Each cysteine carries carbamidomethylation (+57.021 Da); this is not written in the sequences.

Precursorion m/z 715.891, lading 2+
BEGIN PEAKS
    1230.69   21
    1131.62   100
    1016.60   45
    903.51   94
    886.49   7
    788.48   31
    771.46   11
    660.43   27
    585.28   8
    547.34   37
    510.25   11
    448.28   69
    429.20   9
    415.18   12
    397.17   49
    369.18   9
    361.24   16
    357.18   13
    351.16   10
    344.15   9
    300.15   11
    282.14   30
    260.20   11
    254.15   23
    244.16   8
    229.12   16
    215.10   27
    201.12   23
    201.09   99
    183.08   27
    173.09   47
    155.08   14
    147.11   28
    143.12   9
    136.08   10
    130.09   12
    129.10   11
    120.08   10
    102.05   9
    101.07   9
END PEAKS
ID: EAVDLDQLVSTIK
Est. probability: 99%
Formula: C62H107N15O23
Cleavages seen: 11 of 12
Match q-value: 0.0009
Neutral mass: 1429.767 Da
Peak annotations: immonium Q = 101.07 | a(1) = 102.05 | y(1)-H2O = 129.10 | y(1)-NH3 = 130.09 | y(1) = 147.11 | a(2) = 173.09 | b(2)-H2O = 183.08 | b(2) = 201.09 | internal DL-CO = 201.12 | internal VD = 215.10 | internal DL = 229.12 | y(2) = 260.20 | b(3)-H2O = 282.14 | b(3) = 300.15 | internal DLD = 344.15 | internal LDQ = 357.18 | y(3) = 361.24 | b(4)-H2O = 397.17 | b(4) = 415.18 | y(4) = 448.28 | b(5)-H2O = 510.25 | y(5) = 547.34 | y(6) = 660.43 | y(7)-NH3 = 771.46 | y(7) = 788.48 | y(8)-NH3 = 886.49 | y(8) = 903.51 | y(9) = 1016.60 | y(10) = 1131.62 | y(11) = 1230.69

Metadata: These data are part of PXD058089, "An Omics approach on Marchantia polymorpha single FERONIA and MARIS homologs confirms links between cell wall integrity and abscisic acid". Sample: Marchantia polymorpha. The sample: run type: fraction series; material: thallus with rhizoids; pooled conditions: Tak-1, Tak-2, Mpfer-1, Mpmri-1; extract: strong cation exchange fractionation; fraction: SCX fraction 5. Digestion of the proteins employed trypsin. Instrument: Q Exactive Plus; fragmentation: HCD.